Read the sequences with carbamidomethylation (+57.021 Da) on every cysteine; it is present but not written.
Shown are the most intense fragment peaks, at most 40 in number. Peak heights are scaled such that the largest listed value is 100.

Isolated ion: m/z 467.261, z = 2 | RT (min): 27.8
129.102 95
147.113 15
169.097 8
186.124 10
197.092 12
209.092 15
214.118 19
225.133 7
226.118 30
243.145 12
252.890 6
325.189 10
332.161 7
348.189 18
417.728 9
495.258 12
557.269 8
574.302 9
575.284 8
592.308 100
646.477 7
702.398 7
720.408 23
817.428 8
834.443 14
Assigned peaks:
  129.102 y_1-H2O+
  147.113 y_1+
  186.124 a_2+
  197.092 b_2-NH3+
  214.118 b_2+
  243.145 y_2-H2O+
  325.189 b_3-NH3+
  332.161 int(PFS)
  348.189 y_3+
  417.728 y_7++
  495.258 y_4+
  574.302 y_5-H2O+
  575.284 y_5-NH3+
  592.308 y_5+
  702.398 y_6-H2O+
  720.408 y_6+
  817.428 y_7-NH3+
  834.443 y_7+
Top candidate: VNKPFSNK [99%]
Modified residues: none | Molecular formula: C42H68N12O12 | Explained intensity: 83% | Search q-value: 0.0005 | Protein: Mitochondrial inner membrane m-AAA protease component YTA10 (AFG3, P39925) | Taxon: Saccharomyces cerevisiae | Residues whose order the peaks leave open: S6-N7

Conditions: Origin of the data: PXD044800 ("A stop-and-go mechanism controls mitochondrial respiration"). The biological material was derived from Saccharomyces cerevisiae. Recorded for this sample: material: mitochondria. Proteins were proteolysed with trypsin. Instrument used: Orbitrap Exploris 480.